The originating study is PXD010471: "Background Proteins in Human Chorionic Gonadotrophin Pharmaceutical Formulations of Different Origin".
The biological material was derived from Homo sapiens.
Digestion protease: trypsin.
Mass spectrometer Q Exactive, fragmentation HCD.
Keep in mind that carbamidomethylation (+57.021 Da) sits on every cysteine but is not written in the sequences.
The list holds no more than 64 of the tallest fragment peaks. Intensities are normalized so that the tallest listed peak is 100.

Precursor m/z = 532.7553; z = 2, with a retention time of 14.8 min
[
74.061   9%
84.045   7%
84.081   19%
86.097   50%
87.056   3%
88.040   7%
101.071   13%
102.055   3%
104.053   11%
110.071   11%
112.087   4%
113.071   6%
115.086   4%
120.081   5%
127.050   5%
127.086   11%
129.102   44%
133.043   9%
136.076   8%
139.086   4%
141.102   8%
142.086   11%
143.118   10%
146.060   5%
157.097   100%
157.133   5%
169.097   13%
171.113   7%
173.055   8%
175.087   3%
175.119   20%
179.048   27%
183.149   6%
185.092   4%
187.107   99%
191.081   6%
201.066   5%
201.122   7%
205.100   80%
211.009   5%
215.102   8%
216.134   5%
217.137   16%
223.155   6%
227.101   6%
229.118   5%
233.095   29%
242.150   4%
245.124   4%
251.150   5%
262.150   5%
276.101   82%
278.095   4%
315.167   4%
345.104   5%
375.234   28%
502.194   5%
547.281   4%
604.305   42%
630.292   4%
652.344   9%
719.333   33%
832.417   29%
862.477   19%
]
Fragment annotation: 175.119 = y1 +R; 262.150 = y2 +S; 375.234 = y3 +L; 547.281 = y5 +GD; 604.305 = y6 +G; 719.333 = y7 +D; 832.417 = y8 +L; 233.095 = b2 +TM; 245.124 = y2-NH3; 74.061 = a1; 205.100 = a2; 345.104 = internal DGGD; 86.097 = imm. L/I; 88.040 = imm. D; 104.053 = imm. M; 112.087 = imm. R-NH3
Shortlist: {"TMLDGGDLSR": "secure"}
Calculated mass: 1063.4968 Da
Precursor error: -0.7 ppm
Share of listed intensity explained: 35%
Cleavages seen: 7 of 9
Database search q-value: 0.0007
Protein: Uromodulin (UMOD, P07911)
Location: 489-498
Taxon: Homo sapiens
Peptide ends: one end was not made by the enzyme
Stretches of unproven order: T1-M2, G6-D7